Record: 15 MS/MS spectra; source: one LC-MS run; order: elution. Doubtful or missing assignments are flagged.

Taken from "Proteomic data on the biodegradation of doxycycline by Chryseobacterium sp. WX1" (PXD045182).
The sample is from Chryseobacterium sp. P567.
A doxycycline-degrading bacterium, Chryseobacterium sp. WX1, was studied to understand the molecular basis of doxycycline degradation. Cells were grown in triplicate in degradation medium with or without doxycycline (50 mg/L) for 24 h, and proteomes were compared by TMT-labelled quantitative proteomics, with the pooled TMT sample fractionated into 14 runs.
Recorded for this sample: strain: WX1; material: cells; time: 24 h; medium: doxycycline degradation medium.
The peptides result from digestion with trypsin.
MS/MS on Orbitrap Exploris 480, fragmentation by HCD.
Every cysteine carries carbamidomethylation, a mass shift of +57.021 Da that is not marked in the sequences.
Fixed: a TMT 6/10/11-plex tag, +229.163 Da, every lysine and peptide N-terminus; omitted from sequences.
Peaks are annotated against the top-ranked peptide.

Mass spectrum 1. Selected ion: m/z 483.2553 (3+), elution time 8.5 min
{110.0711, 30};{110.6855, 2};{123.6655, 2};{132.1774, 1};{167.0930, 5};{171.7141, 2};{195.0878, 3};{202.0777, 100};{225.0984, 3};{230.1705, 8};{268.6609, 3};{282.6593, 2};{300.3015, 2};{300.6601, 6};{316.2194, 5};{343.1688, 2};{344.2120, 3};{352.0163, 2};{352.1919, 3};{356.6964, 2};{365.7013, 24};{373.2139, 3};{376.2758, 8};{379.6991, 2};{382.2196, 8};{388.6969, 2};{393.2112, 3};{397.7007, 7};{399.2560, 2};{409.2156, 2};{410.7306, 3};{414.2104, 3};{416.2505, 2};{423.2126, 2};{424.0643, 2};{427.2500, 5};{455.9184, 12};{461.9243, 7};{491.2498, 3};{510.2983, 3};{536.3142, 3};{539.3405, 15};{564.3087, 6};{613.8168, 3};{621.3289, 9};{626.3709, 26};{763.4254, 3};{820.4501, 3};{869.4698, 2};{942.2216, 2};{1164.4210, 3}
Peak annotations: 376.28: y1 +K; 539.34: y2 +Y; 626.37: y3 +S; 763.43: y4 +H; 382.22: y4++; 820.45: y5 +G; 410.73: y5++; 344.21: b1 +N; 491.25: b2 +M(ox); 343.17: b4++ +HG; 373.21: y4-H2O++; 427.25: b2-CH4SO; 564.31: b3-CH4SO; 621.33: b4-CH4SO; 316.22: a1; 461.92: precursor-CH4SO+++; 110.07: H immonium; 230.17: whole tag
Rank 1: NM(ox)HGHSYK
How sure: confident
Residues the ladder does not order: none

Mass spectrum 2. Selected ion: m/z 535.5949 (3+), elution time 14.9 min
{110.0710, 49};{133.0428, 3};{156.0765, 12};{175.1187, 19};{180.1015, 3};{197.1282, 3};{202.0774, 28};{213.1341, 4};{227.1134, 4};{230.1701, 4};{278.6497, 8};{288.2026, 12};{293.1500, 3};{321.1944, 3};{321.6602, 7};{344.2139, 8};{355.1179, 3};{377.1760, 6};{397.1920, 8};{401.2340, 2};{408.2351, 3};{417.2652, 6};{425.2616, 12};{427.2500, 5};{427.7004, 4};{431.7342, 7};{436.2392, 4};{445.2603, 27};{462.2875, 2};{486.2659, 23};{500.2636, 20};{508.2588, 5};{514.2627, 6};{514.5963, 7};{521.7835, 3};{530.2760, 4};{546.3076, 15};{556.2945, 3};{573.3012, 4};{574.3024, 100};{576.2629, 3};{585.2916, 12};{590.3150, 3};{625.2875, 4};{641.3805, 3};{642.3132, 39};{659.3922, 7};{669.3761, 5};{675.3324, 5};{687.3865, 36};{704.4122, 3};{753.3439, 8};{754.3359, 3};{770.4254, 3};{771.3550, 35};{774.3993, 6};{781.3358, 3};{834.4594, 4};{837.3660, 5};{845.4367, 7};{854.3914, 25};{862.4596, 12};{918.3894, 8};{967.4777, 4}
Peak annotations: 175.12: y1 +R; 288.20: y2 +L; 425.26: y3 +H; 213.13: y3++; 585.29: y4 +C; 293.15: y4++; 642.31: y5 +G; 321.66: y5++; 771.36: y6 +E; 918.39: y7 +M(ox); 344.21: b1 +N; 445.26: b2 +T; 574.30: b3 +E; 687.39: b4 +I; 408.24: y3-NH3; 625.29: y5-NH3; 753.34: y6-H2O; 754.34: y6-NH3; 377.18: y6-H2O++; 854.39: y7-CH4SO; 967.48: y8-CH4SO; 427.25: b2-H2O; 556.29: b3-H2O; 669.38: b4-H2O; 770.43: b5-CH4SO; 417.27: a2; 546.31: a3; 659.39: a4; 514.26: precursor-CH4SO+++; 355.12: int. GCH; 110.07: H immonium; 133.04: C(cam) immonium; 230.17: whole tag; 514.60: precursor-CH4SO+++ 13C
Rank 1: NTEIM(ox)EGCHLR
How sure: confident
Residues the ladder does not order: none

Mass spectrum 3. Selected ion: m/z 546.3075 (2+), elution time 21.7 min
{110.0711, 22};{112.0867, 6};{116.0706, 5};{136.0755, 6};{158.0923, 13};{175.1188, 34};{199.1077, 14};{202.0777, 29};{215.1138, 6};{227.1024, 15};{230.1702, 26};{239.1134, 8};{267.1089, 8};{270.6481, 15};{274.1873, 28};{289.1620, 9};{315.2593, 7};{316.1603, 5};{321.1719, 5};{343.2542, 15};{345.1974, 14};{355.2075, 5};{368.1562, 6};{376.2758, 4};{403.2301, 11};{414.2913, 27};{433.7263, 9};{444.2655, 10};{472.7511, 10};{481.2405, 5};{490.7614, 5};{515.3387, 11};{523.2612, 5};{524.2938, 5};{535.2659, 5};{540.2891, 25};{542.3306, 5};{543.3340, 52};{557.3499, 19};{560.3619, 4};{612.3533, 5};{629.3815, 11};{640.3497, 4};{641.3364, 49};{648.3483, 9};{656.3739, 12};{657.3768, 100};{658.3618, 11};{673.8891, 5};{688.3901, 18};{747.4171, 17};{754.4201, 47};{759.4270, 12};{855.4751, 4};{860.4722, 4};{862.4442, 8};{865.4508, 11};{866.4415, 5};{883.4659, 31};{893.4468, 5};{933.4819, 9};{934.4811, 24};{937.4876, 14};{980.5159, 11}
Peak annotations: 175.12: y1 +R; 535.27: y5; 648.35: y6 +I; 747.42: y7 +V; 345.20: b1 +D; 444.27: b2 +V; 557.35: b3 +I; 688.39: b4 +M; 759.43: b5 +A; 860.47: b6 +T; 158.09: y1-NH3; 215.11: y2-NH3; 316.16: y3-NH3; 112.09: R-NH3 immonium; 230.17: whole tag
Rank 1: DVIMATGR
How sure: confident
Residues the ladder does not order: none

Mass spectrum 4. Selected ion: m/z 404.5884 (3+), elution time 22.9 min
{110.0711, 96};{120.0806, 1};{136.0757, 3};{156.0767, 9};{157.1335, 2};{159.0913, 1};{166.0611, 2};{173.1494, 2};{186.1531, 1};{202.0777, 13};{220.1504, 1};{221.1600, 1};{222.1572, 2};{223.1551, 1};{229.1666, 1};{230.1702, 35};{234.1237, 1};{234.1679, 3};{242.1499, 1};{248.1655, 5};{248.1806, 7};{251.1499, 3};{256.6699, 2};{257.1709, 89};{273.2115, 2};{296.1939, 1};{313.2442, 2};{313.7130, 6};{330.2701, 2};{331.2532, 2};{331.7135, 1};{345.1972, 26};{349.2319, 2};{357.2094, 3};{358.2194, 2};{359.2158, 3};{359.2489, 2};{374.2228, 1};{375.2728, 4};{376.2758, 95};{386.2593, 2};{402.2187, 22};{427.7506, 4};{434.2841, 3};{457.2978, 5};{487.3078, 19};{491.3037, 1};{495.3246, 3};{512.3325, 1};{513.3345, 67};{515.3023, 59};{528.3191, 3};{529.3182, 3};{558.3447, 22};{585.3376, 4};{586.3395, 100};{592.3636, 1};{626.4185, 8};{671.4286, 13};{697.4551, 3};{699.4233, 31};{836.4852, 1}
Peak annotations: 376.28: y1 +K; 513.33: y2 +H; 257.17: y2++; 626.42: y3 +L; 313.71: y3++; 697.46: y4 +A; 349.23: y4++; 434.28: y6++ +GL; 345.20: b1 +D; 402.22: b2 +G; 515.30: b3 +L; 586.34: b4 +A; 699.42: b5 +L; 836.49: b6 +H; 359.25: y1-NH3; 495.32: y2-H2O; 374.22: a2; 487.31: a3; 558.34: a4; 671.43: a5; 223.16: int. LH-CO; 242.15: int. GLA; 251.15: int. LH; 110.07: H immonium; 230.17: whole tag
Rank 1: DGLALHK
How sure: confident
Residues the ladder does not order: none

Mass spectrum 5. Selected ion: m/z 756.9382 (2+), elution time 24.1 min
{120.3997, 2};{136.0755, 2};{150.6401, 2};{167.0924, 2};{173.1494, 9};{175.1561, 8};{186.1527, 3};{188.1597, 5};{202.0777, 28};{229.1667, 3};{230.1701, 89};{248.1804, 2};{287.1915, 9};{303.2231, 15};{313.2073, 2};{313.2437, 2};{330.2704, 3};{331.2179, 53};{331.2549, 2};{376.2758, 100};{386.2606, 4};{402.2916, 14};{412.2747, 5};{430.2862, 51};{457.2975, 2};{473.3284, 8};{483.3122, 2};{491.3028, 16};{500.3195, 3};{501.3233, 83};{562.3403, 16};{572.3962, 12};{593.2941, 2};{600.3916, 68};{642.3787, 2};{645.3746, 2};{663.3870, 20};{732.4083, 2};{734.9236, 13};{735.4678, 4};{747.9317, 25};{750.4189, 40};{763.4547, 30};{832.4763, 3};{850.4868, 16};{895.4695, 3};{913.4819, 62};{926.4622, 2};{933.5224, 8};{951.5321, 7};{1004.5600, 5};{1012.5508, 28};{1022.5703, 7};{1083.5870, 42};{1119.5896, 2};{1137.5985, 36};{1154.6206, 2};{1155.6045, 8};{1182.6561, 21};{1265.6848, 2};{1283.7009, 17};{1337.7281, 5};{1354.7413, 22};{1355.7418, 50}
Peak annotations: 376.28: y1 +K; 491.30: y2 +D; 562.34: y3 +A; 663.39: y4 +T; 750.42: y5 +S; 913.48: y6 +Y; 1012.55: y7 +V; 1083.59: y8 +A; 1182.66: y9 +V; 331.22: b1 +T; 430.29: b2 +V; 501.32: b3 +A; 600.39: b4 +V; 763.45: b5 +Y; 850.49: b6 +S; 951.53: b7 +T; 1022.57: b8 +A; 1137.60: b9 +D; 645.37: y4-H2O; 732.41: y5-H2O; 895.47: y6-H2O; 412.27: b2-H2O; 483.31: b3-H2O; 832.48: b6-H2O; 933.52: b7-H2O; 1004.56: b8-H2O; 1119.59: b9-H2O; 303.22: a1; 402.29: a2; 473.33: a3; 572.40: a4; 747.93: precursor-H2O++; 136.08: Y immonium; 230.17: whole tag
Rank 1: TVAVYSTADK
How sure: confident
Residues the ladder does not order: none

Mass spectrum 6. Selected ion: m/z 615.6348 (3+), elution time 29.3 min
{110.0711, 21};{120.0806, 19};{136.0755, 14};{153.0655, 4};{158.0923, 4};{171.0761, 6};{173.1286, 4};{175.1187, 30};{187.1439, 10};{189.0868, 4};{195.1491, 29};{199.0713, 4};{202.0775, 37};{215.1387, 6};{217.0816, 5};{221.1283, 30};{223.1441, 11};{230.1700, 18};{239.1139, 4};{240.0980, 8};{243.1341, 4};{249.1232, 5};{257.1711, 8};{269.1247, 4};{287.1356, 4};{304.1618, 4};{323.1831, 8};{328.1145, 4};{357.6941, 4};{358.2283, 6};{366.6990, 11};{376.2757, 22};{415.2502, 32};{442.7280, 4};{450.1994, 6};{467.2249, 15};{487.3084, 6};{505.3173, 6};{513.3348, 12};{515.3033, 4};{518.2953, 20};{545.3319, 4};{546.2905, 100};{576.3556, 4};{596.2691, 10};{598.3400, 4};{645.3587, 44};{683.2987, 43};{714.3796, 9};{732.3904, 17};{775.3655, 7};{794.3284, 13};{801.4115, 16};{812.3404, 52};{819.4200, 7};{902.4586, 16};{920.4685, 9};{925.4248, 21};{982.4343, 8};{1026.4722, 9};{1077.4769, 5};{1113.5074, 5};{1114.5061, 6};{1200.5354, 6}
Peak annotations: 175.12: y1 +R; 304.16: y2 +E; 467.22: y3 +Y; 596.27: y4 +E; 683.30: y5 +S; 812.34: y6 +E; 925.42: y7 +L; 1026.47: y8 +T; 1113.51: y9 +S; 1200.54: y10 +S; 358.23: b2 +GA; 415.25: b3 +G; 546.29: b4 +M; 645.36: b5 +V; 732.39: b6 +S; 819.42: b7 +S; 920.47: b8 +T; 158.09: y1-NH3; 287.14: y2-NH3; 450.20: y3-NH3; 794.33: y6-H2O; 714.38: b6-H2O; 801.41: b7-H2O; 902.46: b8-H2O; 518.30: a4; 171.08: int. ST-H2O; 187.14: int. TL-CO; 189.09: int. ST; 199.07: int. ES-H2O; 215.14: int. TL; 217.08: int. ES; 243.13: int. LE; 136.08: Y immonium; 230.17: whole tag; 1114.51: y9 13C
Rank 1: GAGMVSSTLESEYER
How sure: confident
Residues the ladder does not order: G1-A2

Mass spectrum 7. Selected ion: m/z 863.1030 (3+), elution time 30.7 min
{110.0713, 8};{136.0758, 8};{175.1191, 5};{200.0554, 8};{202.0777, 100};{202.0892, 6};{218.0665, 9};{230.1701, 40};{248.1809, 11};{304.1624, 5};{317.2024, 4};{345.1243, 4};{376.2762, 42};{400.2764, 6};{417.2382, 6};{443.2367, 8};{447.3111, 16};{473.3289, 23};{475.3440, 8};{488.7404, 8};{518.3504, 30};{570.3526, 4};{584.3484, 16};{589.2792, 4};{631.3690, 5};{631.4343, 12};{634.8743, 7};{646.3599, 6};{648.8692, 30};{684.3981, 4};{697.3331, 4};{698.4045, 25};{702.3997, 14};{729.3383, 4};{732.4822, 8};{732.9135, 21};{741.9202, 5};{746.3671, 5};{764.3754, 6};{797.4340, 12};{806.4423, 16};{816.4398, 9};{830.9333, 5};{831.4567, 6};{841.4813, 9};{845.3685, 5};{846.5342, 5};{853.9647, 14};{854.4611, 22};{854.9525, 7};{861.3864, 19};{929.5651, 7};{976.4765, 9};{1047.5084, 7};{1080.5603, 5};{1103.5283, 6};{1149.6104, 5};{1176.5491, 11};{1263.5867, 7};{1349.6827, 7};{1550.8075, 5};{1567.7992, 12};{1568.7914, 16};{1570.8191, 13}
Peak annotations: 376.28: y1 +K; 447.31: y2 +A; 518.35: y3 +A; 631.43: y4 +I; 732.48: y5 +T; 846.53: y6 +N; 400.28: b2 +AV; 631.37: b5 +GSS; 702.40: b6 +A; 816.44: b7 +N; 976.48: b8 +C; 1047.51: b9 +A; 1176.55: b10 +E; 1263.59: b11 +S; 929.57: y7-CH4SO; 230.17: whole tag
Rank 1: AVGSSANCAESMTVM(ox)NTIAAK
How sure: tentative
Other possibilities: AVGSSANCAESM(ox)TVMNTIAAK [doubtful]
Same sequence; the site is what is uncertain.

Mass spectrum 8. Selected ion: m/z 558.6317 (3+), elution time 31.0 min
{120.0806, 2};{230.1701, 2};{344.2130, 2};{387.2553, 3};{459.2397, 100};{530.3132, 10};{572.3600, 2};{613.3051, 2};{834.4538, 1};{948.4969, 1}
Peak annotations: 613.31: y5; 572.36: b3 +TQL; 834.45: b5 +FD; 948.50: b6 +N; 120.08: F immonium; 230.17: whole tag
Rank 1: TQLFDNLAETHR
How sure: fairly confident
Residues the ladder does not order: T1-L3, F4-D5, A8-R12

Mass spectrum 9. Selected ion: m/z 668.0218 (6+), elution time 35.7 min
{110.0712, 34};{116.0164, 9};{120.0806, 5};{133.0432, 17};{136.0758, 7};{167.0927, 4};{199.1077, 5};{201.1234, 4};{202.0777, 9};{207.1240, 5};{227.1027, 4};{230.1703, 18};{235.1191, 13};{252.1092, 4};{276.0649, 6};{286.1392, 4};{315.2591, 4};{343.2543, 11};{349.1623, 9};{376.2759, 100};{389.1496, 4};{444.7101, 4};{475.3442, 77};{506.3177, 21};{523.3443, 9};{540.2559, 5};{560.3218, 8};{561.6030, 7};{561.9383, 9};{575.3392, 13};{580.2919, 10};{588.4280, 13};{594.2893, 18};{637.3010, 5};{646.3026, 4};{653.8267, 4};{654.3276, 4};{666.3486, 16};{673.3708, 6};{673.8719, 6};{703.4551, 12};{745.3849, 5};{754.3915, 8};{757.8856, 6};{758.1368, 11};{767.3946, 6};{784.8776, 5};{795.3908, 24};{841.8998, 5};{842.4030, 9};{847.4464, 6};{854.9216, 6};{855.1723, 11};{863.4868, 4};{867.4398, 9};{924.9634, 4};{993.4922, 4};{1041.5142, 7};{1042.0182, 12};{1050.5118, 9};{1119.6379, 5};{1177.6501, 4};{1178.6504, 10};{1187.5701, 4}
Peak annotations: 376.28: y1 +K; 475.34: y2 +V; 588.43: y3 +L; 703.46: y4 +D; 863.49: y5 +C; 343.25: b1 +L; 506.32: b2 +Y; 666.35: b3 +C; 795.39: b4 +E; 993.49: b6 +PT; 1050.51: b7 +G; 1187.57: b8 +H; 594.29: b8++; 784.88: b11++ +FPH; 841.90: b12++ +N; 561.60: b12+++; 315.26: a1; 767.39: a4; 199.11: int. PT; 207.12: int. PH-CO; 227.10: int. EP; 235.12: int. PH; 252.11: int. HN; 276.06: int. CD; 286.14: int. LGD; 349.16: int. PHN; 389.15: int. DIC; 540.26: int. PTGHF; 110.07: H immonium; 120.08: F immonium; 133.04: C(cam) immonium; 136.08: Y immonium; 230.17: whole tag; 561.94: b12+++ 13C; 842.40: b12++ 13C
Rank 1: LYCEPTGHFPHNPEPLKEHLGDICDLVK
How sure: confident
Residues the ladder does not order: P5-T6, F9-H11, P13-I23

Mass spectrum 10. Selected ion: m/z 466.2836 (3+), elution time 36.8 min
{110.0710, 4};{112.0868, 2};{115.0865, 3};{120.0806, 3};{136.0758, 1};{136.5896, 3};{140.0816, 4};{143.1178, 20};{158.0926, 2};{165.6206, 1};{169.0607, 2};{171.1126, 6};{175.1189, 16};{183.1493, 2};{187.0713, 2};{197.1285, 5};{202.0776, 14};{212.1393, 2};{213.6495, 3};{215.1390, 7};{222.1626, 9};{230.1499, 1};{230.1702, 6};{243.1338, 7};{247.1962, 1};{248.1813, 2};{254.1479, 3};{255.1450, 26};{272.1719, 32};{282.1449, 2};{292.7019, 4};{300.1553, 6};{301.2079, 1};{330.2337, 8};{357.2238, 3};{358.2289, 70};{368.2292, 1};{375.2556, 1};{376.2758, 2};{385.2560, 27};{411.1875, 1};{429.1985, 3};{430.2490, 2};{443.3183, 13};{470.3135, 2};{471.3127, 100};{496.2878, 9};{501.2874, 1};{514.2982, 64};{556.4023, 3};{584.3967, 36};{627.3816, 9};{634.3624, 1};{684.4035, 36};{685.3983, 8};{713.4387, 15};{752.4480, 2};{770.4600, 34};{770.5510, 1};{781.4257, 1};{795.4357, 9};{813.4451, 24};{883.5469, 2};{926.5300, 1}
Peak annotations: 175.12: y1 +R; 272.17: y2 +P; 136.59: y2++; 385.26: y3 +I; 514.30: y4 +E; 627.38: y5 +I; 684.40: y6 +G; 813.45: y7 +E; 926.53: y8 +L; 358.23: b1 +Q; 471.31: b2 +I; 584.40: b3 +L; 713.44: b4 +E; 770.46: b5 +G; 883.55: b6 +I; 158.09: y1-NH3; 255.15: y2-NH3; 368.23: y3-NH3; 496.29: y4-H2O; 795.44: y7-H2O; 752.45: b5-H2O; 330.23: a1; 443.32: a2; 556.40: a3; 143.12: int. GI-CO; 169.06: int. EG-H2O; 171.11: int. GI; 187.07: int. EG; 215.14: int. LE-CO; 243.13: int. LE; 282.14: int. LEG-H2O; 300.16: int. LEG; 429.20: int. EGIE; 112.09: R-NH3 immonium; 230.17: whole tag
Rank 1: QILEGIEIPR
How sure: confident
Residues the ladder does not order: none

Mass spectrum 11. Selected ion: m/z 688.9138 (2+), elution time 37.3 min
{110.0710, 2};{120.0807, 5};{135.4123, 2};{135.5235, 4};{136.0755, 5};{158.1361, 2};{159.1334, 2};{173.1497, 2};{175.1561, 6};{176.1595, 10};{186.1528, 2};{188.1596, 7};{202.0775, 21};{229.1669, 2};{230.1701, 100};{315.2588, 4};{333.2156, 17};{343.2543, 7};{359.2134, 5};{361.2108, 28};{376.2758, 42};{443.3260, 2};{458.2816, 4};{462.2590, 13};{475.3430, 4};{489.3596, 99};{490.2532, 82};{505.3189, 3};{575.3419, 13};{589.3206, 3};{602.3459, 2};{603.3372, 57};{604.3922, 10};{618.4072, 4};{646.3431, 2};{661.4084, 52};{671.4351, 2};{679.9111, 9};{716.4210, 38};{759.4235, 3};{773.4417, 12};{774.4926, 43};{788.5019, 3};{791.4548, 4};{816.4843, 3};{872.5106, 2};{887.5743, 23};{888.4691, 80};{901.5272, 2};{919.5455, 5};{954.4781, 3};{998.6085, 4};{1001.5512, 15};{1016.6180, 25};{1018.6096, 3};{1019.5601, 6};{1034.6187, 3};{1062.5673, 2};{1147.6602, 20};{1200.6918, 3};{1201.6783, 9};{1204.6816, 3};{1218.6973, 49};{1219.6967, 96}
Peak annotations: 376.28: y1 +K; 489.36: y2 +L; 604.39: y3 +D; 661.41: y4 +G; 774.49: y5 +I; 887.57: y6 +I; 1016.62: y7 +E; 361.21: b1 +M; 490.25: b2 +E; 603.34: b3 +I; 716.42: b4 +I; 773.44: b5 +G; 888.47: b6 +D; 1001.55: b7 +L; 998.61: y7-H2O; 333.22: a1; 462.26: a2; 575.34: a3; 679.91: precursor-H2O++; 230.17: whole tag
Rank 1: MEIIGDLK
How sure: confident
Residues the ladder does not order: none
Likely also present: EVMGLLEK/2 at m/z 688.91, with 458.28: b2; 505.32: y2; 589.32: b3; 646.34: b4; 759.42: b5; 872.51: b6; 919.55: y6; 1018.61: y7

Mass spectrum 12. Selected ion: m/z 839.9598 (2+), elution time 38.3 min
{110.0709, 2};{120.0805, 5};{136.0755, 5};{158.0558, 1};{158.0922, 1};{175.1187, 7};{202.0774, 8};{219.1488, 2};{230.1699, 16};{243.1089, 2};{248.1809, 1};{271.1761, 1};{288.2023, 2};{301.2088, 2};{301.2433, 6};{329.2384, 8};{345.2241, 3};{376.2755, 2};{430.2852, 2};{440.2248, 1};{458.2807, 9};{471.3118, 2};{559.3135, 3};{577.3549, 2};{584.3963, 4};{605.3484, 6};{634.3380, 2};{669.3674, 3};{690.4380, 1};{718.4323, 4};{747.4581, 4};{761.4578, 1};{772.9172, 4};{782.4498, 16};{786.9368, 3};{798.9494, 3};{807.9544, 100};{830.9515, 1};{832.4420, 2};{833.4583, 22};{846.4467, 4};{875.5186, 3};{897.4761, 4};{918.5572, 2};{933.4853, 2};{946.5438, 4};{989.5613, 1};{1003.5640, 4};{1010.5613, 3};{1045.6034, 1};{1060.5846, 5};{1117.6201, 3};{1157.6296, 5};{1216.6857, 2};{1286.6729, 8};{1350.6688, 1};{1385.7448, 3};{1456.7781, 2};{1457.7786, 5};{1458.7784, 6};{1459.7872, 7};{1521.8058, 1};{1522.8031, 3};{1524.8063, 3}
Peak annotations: 175.12: y1 +R; 288.20: y2 +L; 846.45: y8; 1350.67: y12; 329.24: b1 +V; 458.28: b2 +E; 605.35: b3 +F; 718.43: b4 +I; 833.46: b5 +D; 946.54: b6 +I; 1003.56: b7 +G; 1060.58: b8 +G; 1157.63: b9 +P; 158.09: y1-NH3; 271.18: y2-NH3; 669.37: y7-CH4SO; 782.45: y8-CH4SO; 897.48: y9-CH4SO; 1010.56: y10-CH4SO; 1286.67: y12-CH4SO; 301.24: a1; 430.29: a2; 577.35: a3; 690.44: a4; 807.95: precursor-CH4SO++; 830.95: precursor-H2O++; 120.08: F immonium; 230.17: whole tag
Rank 1: VEFIDIGGPSM(ox)LR
How sure: fairly confident
Residues the ladder does not order: S10-M11

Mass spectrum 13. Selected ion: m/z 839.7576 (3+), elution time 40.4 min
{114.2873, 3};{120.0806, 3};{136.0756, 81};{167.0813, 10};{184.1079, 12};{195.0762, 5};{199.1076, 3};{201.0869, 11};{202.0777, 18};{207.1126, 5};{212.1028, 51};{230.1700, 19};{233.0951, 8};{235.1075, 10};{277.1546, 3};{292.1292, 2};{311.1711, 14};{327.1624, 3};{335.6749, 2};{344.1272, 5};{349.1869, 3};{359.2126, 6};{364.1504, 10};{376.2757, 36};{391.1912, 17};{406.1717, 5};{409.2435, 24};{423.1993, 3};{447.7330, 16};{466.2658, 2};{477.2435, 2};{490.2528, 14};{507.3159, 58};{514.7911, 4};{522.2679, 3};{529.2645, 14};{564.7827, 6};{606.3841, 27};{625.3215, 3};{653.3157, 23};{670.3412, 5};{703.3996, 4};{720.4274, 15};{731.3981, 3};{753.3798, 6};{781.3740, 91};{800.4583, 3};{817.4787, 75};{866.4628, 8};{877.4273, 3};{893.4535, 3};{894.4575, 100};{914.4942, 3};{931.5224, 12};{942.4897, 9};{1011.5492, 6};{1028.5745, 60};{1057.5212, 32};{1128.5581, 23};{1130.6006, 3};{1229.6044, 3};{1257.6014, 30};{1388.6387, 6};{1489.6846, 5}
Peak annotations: 376.28: y1 +K; 507.32: y2 +M; 606.38: y3 +V; 720.43: y4 +N; 817.48: y5 +P; 409.24: y5++; 931.52: y6 +N; 466.27: y6++; 1028.57: y7 +P; 514.79: y7++; 359.21: b1 +E; 490.25: b2 +M; 653.32: b3 +Y; 781.37: b4 +Q; 894.46: b5 +I; 1057.52: b6 +Y; 1128.56: b7 +A; 1257.60: b8 +E; 1388.64: b9 +M; 1489.68: b10 +T; 703.40: y4-NH3; 800.46: y5-NH3; 914.49: y6-NH3; 1011.55: y7-NH3; 877.43: b5-NH3; 625.32: a3; 753.38: a4; 866.46: a5; 1229.60: a8; 184.11: int. PN-CO; 199.11: int. TP; 201.09: int. AE; 207.11: int. YA-CO; 212.10: int. PN; 233.10: int. MT; 235.11: int. YA; 277.15: int. IY; 292.13: int. YQ; 311.17: int. PNV; 364.15: int. YAE; 423.20: int. PNPN; 522.27: int. PNPNV; 136.08: Y immonium; 230.17: whole tag
Rank 1: EMYQIYAEMTPNPNVMK
How sure: confident
Residues the ladder does not order: none

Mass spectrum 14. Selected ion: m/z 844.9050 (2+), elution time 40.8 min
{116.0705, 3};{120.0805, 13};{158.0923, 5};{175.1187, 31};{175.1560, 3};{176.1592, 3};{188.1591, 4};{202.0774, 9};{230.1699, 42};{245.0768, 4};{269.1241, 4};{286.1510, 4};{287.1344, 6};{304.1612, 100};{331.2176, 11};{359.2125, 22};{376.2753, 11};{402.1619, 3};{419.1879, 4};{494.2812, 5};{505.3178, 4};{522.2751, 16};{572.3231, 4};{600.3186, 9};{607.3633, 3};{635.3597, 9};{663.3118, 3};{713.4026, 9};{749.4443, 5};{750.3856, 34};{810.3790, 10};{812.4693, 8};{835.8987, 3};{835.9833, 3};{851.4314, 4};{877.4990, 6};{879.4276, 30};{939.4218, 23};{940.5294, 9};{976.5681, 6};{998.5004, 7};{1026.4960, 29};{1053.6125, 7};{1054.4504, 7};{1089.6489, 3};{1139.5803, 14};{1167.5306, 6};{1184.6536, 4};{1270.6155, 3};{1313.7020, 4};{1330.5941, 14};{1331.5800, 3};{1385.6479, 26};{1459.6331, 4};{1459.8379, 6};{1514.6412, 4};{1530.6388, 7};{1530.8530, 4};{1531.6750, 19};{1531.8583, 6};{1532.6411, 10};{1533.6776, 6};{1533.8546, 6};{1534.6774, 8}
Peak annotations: 175.12: y1 +R; 304.16: y2 +E; 419.19: y3 +D; 663.31: y5 +LM; 810.38: y6 +F; 939.42: y7 +E; 1054.45: y8 +D; 1167.53: y9 +L; 1330.59: y10 +Y; 359.21: b1 +E; 522.28: b2 +Y; 635.36: b3 +L; 750.39: b4 +D; 879.43: b5 +E; 1026.50: b6 +F; 1139.58: b7 +L; 1270.62: b8 +M; 1385.65: b9 +D; 158.09: y1-NH3; 286.15: y2-H2O; 287.13: y2-NH3; 402.16: y3-NH3; 331.22: a1; 494.28: a2; 607.36: a3; 851.43: a5; 998.50: a6; 835.90: precursor-H2O++; 245.08: int. DE; 120.08: F immonium; 230.17: whole tag
Rank 1: EYLDEFLMDER
How sure: confident
Residues the ladder does not order: none

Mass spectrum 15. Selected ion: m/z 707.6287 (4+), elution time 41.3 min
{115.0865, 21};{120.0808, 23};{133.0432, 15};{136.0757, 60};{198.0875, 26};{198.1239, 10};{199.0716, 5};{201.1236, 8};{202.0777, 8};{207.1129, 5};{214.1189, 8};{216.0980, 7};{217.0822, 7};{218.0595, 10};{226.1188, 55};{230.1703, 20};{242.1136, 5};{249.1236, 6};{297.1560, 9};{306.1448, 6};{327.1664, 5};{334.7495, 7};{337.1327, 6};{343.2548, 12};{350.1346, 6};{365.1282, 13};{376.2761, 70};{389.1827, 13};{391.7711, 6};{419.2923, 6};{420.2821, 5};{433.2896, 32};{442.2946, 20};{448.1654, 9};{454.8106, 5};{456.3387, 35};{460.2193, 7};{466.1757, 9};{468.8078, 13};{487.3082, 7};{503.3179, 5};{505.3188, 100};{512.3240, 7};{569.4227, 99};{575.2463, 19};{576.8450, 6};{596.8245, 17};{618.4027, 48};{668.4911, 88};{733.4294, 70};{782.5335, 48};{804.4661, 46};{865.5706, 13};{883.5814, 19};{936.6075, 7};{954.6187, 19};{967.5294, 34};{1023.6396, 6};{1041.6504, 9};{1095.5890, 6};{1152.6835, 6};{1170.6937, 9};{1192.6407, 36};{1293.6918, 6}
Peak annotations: 376.28: y1 +K; 505.32: y2 +E; 618.40: y3 +L; 733.43: y4 +D; 804.47: y5 +A; 967.53: y6 +Y; 1095.59: y7 +Q; 1192.64: y8 +P; 596.82: y8++; 1293.69: y9 +T; 343.25: b1 +I; 456.34: b2 +L; 569.42: b3 +I; 668.49: b4 +V; 782.53: b5 +N; 883.58: b6 +T; 954.62: b7 +A; 1041.65: b8 +S; 1170.69: b9 +E; 487.31: y2-H2O; 865.57: b6-H2O; 936.61: b7-H2O; 1023.64: b8-H2O; 1152.68: b9-H2O; 198.09: int. NT-H2O; 198.12: int. PQ-CO; 199.07: int. SE-H2O; 214.12: int. VN; 216.10: int. NT; 217.08: int. SE; 218.06: int. CG; 226.12: int. PQ; 249.12: int. FT; 306.14: int. GFT; 327.17: int. TPQ; 350.13: int. YAD; 365.13: int. CGF; 389.18: int. PQY; 460.22: int. PQYA; 466.18: int. CGFT; 575.25: int. PQYAD; 120.08: F immonium; 133.04: C(cam) immonium; 136.08: Y immonium; 230.17: whole tag
Rank 1: ILIVNTASECGFTPQYADLEK
How sure: confident
Residues the ladder does not order: C10-F12